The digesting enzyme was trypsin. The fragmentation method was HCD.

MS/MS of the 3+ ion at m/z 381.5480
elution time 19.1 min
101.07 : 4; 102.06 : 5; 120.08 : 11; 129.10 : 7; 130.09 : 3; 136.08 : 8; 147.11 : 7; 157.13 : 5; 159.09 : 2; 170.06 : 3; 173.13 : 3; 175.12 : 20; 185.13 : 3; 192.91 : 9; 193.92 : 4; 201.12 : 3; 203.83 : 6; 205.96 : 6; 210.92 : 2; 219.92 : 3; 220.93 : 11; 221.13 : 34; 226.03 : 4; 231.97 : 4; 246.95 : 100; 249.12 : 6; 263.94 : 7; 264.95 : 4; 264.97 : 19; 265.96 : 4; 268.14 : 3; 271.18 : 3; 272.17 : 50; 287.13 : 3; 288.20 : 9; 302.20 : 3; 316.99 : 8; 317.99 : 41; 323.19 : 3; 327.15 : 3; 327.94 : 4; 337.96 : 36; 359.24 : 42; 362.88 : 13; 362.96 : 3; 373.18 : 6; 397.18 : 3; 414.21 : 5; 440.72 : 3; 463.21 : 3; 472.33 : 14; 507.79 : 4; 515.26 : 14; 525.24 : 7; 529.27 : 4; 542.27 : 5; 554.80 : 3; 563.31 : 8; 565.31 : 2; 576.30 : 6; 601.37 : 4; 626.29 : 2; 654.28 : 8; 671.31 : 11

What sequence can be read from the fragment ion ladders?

Charge 3+ and m/z 381.5480 put the neutral mass of the precursor at 1141.622 Da.

y-ion series, C-terminus onward, starting at 19.018 (water plus a proton):
y1 175.12: +156.10 = R
y2 288.20: +113.08 = L/I
y3 359.24: +71.04 = A
y4 472.33: +113.09 = L/I
y5 601.37: +129.04 = E
Remaining mass between the last y ion and MH+: 541.26 = an unresolved gap

Stepping through the b ions from the N-terminus, beginning from a proton (1.007):
b? 414.21: +413.20 = an unresolved gap
b? 542.27: +128.06 = Q
b? 671.31: +129.04 = E

Together the steps give [gap 413.20]QELALR, with each open stretch written as its mass. L is written for L/I.

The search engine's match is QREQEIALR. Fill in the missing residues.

QRE weighs 413.202, for the gap of 413.20.
The whole peptide comes to 1141.620 Da, against 1141.622 measured.

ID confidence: confident, 99%
Peaks accounted for: 175.12: y1, 288.20: y2, 359.24: y3, 472.33: y4, 601.37: y5, 507.79: y8++, 414.21: b3, 542.27: b4, 671.31: b5, 271.18: y2-NH3, 268.14: b2-NH3, 397.18: b3-NH3, 525.24: b4-NH3, 654.28: b5-NH3, 327.15: b5-H2O++, 101.07: a1, 102.06: imm E